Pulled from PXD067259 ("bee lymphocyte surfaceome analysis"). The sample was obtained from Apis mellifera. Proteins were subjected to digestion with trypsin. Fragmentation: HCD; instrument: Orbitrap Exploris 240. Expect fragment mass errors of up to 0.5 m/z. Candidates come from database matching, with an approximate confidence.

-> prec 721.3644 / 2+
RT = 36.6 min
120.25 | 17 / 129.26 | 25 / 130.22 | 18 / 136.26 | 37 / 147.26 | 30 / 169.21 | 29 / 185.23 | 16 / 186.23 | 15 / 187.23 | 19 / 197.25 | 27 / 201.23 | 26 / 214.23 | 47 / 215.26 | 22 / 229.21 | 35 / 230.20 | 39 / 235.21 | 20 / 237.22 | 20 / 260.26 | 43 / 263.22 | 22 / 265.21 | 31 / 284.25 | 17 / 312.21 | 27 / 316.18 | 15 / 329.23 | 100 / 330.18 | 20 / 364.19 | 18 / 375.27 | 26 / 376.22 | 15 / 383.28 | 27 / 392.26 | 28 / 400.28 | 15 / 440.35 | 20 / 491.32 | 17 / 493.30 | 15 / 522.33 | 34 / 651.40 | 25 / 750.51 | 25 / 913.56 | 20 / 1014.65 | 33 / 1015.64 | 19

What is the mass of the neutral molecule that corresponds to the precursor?
In daltons, 1440.714, from (m/z − 1.00728) × 2.

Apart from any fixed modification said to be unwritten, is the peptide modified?
Modifications to report: none.

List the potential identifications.
VNDVTYVEFDLK, 99%

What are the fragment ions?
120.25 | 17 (imm F) / 129.26 | 25 (y1-H2O) / 130.22 | 18 (unknown) / 136.26 | 37 (imm Y) / 147.26 | 30 (y1) / 169.21 | 29 (unknown) / 185.23 | 16 (unknown) / 186.23 | 15 (unknown) / 187.23 | 19 (unknown) / 197.25 | 27 (b2-NH3) / 201.23 | 26 (unknown) / 214.23 | 47 (b2) / 215.26 | 22 (unknown) / 229.21 | 35 (unknown) / 230.20 | 39 (unknown) / 235.21 | 20 (unknown) / 237.22 | 20 (unknown) / 260.26 | 43 (y2) / 263.22 | 22 (unknown) / 265.21 | 31 (unknown) / 284.25 | 17 (unknown) / 312.21 | 27 (b3-NH3) / 316.18 | 15 (unknown) / 329.23 | 100 (b3) / 330.18 | 20 (unknown) / 364.19 | 18 (unknown) / 375.27 | 26 (y3) / 376.22 | 15 (unknown) / 383.28 | 27 (unknown) / 392.26 | 28 (unknown) / 400.28 | 15 (a4) / 440.35 | 20 (unknown) / 491.32 | 17 (unknown) / 493.30 | 15 (unknown) / 522.33 | 34 (y4) / 651.40 | 25 (y5) / 750.51 | 25 (y6) / 913.56 | 20 (y7) / 1014.65 | 33 (y8) / 1015.64 | 19 (y8 M+1)